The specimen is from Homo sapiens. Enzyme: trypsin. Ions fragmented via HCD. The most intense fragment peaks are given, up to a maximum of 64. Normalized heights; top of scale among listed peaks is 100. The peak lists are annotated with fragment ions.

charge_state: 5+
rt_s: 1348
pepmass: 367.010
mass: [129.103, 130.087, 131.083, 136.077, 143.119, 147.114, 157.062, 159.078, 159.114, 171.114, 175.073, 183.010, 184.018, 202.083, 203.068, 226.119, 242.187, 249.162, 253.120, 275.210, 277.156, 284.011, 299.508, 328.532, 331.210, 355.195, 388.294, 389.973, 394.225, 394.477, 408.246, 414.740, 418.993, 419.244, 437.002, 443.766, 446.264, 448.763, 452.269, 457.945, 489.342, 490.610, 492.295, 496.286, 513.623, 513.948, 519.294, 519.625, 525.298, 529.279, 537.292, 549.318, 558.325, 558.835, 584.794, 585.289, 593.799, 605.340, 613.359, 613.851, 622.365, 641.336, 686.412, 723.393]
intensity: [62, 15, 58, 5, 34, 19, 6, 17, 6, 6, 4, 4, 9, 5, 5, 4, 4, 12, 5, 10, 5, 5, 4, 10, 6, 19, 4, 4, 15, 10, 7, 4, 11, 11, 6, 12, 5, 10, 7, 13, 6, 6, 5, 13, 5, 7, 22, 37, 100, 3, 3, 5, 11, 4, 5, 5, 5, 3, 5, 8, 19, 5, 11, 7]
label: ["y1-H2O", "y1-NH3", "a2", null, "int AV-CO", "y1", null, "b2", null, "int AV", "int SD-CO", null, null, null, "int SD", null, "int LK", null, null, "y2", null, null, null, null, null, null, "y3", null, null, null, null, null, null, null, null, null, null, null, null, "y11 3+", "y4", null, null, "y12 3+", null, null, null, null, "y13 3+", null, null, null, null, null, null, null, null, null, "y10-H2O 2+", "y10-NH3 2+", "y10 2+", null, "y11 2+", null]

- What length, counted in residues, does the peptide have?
  16 residues.

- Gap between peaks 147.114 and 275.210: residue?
  Observed 128.096, residue mass 128.095, matched to lysine (K).

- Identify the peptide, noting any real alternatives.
  SAVSDKQDRLNQTLKK (confidence 99%)

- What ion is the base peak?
  What appears at m/z 525.298 is y13 3+, namely the last 13 residues (SDKQDRLNQTLKK), charge 3+.

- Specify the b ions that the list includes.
  b2.

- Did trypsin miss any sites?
  The count is 3, after K6, R9 and K15.